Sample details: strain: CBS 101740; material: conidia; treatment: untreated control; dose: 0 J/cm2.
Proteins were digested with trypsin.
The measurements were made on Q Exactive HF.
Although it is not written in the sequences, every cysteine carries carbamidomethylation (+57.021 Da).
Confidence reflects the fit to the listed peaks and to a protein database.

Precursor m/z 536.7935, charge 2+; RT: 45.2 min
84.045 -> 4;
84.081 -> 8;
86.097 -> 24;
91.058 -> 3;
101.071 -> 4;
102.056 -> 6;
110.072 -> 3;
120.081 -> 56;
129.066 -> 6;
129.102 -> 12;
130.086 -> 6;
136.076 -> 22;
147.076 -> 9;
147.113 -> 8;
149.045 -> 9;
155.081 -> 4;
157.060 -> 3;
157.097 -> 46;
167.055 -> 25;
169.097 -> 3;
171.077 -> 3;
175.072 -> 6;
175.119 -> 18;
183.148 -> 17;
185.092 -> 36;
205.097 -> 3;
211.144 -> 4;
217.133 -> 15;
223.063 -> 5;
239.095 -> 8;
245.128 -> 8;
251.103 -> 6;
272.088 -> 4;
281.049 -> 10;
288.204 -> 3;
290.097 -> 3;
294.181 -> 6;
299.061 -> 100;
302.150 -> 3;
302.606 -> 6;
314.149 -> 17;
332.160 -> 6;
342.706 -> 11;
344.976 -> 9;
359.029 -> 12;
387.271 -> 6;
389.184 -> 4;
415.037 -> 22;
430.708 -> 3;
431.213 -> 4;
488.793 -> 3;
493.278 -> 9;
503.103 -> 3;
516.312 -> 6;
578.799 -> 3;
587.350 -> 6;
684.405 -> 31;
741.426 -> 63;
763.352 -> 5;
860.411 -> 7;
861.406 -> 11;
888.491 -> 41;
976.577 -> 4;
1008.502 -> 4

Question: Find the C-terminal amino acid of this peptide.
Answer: Arginine (R).

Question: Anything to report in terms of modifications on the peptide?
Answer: None to report.

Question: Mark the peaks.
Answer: y1 +R 175.12, y2 +I 288.20, y3 +V 387.27, y4 +E 516.31, y5 +A 587.35, y5^2+ 294.18, y6 +P 684.41, y6^2+ 342.71, y7 +G 741.43, y8 +F 888.49, y9^2+ +P 493.28, b2 +SP 185.09, b3 +F 332.16, b4 +G 389.18, b3-H2O 314.15, a2 157.10, int(GP) 155.08, int(PA) 169.10, int(FG) 205.10, int(PF-CO) 217.13, int(PF) 245.13, int(PFG) 302.15, imm(E-H2O) 84.05, imm(L/I) 86.10, imm(E) 102.06, imm(F) 120.08

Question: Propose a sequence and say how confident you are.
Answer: {"SPFGPAEVIR": "99%"}

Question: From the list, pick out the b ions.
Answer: b2, b3 and b4.

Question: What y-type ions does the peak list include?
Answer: y1, y2, y3, y4, y5, y6, y7, y8 and y9.

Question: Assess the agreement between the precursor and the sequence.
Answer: With a calculated m/z of 536.7929, the error comes to +1.1 ppm.

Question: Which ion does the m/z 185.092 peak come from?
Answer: The peak at m/z 185.092 is the ion b2, which here means the first 2 residues (SP), charge 1+.